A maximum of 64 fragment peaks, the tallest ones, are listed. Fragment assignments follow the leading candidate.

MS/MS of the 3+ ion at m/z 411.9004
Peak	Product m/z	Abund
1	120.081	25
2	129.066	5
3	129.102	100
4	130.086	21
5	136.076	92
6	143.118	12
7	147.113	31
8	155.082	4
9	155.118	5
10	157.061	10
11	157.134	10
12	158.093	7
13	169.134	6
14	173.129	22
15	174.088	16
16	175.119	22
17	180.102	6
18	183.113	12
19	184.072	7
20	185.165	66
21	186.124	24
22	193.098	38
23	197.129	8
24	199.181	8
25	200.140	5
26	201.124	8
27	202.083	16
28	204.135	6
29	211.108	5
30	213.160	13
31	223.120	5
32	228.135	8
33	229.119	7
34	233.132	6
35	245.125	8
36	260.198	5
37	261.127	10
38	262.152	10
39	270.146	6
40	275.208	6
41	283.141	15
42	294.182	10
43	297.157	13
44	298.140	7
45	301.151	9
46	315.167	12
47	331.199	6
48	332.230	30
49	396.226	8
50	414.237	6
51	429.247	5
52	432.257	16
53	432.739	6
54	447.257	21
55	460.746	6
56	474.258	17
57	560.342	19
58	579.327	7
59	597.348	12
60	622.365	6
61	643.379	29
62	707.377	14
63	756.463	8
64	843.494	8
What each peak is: 147.113 is y1 +K; 275.208 is y2 +K; 332.230 is y3 +G; 447.257 is y4 +D; 560.342 is y5 +L; 707.377 is y6 +M(ox); 213.160 is b2 +VI; 414.237 is b4 +NS; 129.102 is y1-H2O; 130.086 is y1-NH3; 429.247 is y4-H2O; 643.379 is y6-CH4SO; 756.463 is y7-CH4SO; 843.494 is y8-CH4SO; 396.226 is b4-H2O; 185.165 is a2; 297.157 is internal-INS-H2O; 301.151 is internal-DGK; 315.167 is internal-INS
Candidate: VINSIM(ox)LDGKK
Match probability: 0.99
Modifications: oxidation on M6 | Elemental formula: C53H96N14O17S | Calculated monoisotopic mass: 1232.6799 Da | Backbone bonds with an ion: 8 of 10 | Source protein: Small ribosomal subunit protein uS7 (rpsG, Q8RIM0) | Location: 26-36 | Organism: Fusobacterium nucleatum | Observed mass: 1232.679 Da

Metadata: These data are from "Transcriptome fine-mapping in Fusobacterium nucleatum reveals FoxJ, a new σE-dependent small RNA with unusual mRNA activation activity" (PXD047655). The sample was prepared from Fusobacterium nucleatum subsp. nucleatum ATCC 23726. Sample details: strain: ATCC 23726; material: cells; genome: NZ_CP028109.1. The peptides come from proteins digested with trypsin. Instrument used: Orbitrap Fusion. Fragmentation used: HCD.